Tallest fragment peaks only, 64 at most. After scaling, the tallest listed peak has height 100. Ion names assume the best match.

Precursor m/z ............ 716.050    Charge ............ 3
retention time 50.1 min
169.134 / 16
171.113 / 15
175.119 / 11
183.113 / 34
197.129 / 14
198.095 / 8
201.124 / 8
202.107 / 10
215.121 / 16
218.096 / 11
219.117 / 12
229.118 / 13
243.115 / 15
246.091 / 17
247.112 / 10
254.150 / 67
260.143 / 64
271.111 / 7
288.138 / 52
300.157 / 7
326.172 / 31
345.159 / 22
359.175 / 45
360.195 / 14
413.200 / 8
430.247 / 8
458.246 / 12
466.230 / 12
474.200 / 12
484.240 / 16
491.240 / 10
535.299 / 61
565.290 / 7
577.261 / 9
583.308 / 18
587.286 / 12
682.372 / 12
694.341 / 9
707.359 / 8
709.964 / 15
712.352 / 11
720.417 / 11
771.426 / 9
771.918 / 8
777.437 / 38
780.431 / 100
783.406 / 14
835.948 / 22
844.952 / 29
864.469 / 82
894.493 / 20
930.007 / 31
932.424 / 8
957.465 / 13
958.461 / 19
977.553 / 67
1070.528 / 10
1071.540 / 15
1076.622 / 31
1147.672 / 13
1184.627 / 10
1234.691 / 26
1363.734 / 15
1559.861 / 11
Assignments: 535.299 = y5, 720.417 = y7, 777.437 = y8, 864.469 = y9, 977.553 = y10, 1076.622 = y11, 1234.691 = y13, 1363.734 = y14, 682.372 = y14^2+, 1559.861 = y16, 780.431 = y16^2+, 844.952 = y17^2+, 894.493 = y18^2+, 930.007 = y19^2+, 288.138 = b2, 359.175 = b3, 458.246 = b4, 587.286 = b5, 783.406 = b7, 1070.528 = b10, 771.426 = y16-18^2+, 771.918 = y16-17^2+, 835.948 = y17-18^2+, 260.143 = a2, 430.247 = a4, 169.134 = internal-PV-28, 171.113 = internal-AV, 183.113 = internal-LS-18, 197.129 = internal-PV, 201.124 = internal-LS, 218.096 = internal-C[+71.0371]A-28, 229.118 = internal-VE, 246.091 = internal-C[+71.0371]A, 300.157 = internal-AVE, 326.172 = internal-VEP, 345.159 = internal-C[+71.0371]AV, 474.200 = internal-C[+71.0371]AVE, 484.240 = internal-PVESA, 583.308 = internal-PVESAV
Interpretation: LC[+71.0371]AVEPVESAVLSGGKPGPHK
Reliability: moderate, 75%
Alternatives: none in contention

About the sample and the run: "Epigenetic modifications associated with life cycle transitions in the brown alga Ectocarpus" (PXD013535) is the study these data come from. Sample species: Ectocarpus siliculosus. Recorded for this sample: strain: Ec32; material: histones from isolated nuclei; extract: acid-extracted histones, SDS-PAGE gel band, protease digest. Proteins were cut into peptides with trypsin. Spectra were acquired by HCD fragmentation; the instrument was Q Exactive HF-X.